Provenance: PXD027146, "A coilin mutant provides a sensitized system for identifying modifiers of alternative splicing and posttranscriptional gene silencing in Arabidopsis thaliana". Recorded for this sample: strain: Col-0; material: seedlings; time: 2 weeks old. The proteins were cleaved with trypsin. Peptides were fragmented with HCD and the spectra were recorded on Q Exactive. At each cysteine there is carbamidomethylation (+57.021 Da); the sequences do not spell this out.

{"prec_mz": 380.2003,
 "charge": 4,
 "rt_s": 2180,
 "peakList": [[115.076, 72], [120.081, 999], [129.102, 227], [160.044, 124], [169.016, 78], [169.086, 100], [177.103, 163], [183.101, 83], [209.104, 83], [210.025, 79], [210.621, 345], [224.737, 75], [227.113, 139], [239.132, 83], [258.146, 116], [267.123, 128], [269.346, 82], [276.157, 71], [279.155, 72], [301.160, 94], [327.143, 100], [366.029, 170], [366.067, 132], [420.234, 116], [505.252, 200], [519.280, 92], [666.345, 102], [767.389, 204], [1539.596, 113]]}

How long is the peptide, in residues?
13 residues.

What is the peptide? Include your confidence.
SRGFGFVTFKDEK, 99%

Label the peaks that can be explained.
120.08 = Imm-F | 129.10 = y1-H2O | 227.11 = b2-NH3 | 258.15 = y2-H2O | 276.16 = y2 | 301.16 = b3 | 505.25 = b5 | 519.28 = y4 | 666.35 = y5 | 767.39 = y6

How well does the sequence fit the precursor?
The calculated m/z is 380.1991, so the error is +3.1 ppm.

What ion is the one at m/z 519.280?
At m/z 519.280 the ion is y4, which denotes the last 4 residues (KDEK), charge 1+.